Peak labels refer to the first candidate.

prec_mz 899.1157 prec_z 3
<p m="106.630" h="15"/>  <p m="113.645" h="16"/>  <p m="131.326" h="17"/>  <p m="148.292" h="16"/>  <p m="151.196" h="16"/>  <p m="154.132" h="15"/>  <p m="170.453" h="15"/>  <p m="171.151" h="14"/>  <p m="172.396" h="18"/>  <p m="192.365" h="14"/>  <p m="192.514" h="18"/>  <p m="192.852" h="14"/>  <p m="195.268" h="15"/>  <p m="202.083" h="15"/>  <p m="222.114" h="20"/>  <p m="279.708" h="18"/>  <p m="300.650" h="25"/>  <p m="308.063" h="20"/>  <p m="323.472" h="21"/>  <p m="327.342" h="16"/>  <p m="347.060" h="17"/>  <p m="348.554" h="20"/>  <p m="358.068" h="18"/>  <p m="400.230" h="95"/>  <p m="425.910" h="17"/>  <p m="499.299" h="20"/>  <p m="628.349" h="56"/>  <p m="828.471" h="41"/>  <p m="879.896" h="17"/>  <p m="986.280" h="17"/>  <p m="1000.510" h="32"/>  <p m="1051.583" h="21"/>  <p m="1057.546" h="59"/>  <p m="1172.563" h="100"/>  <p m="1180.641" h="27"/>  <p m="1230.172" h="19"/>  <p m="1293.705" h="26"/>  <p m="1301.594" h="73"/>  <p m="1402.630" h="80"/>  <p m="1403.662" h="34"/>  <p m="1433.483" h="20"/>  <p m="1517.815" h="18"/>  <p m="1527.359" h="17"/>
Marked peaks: b2 at 202.083, y4 at 400.230, y5 at 499.299, y6 at 628.349, y8 at 828.471, y10 at 1000.510, b9 at 1051.583, y11 at 1057.546, y12 at 1172.563, b11 at 1293.705, y13 at 1301.594, y14 at 1402.630
Possible identities:
1) SNVIHKVC(+57.02)LEITEDGGDSIEVPGAR (confidence 0.90)
Modifications: carbamidomethylation on C8 | Error: -1.1 ppm | From protein: Serpin B5 (SERPINB5, P36952) | Residues: 316-340

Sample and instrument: The origin of the sample is Homo sapiens. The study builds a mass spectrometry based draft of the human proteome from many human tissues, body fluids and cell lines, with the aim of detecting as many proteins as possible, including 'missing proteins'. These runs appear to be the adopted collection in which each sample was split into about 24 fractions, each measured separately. Note that fragmentation was by HCD.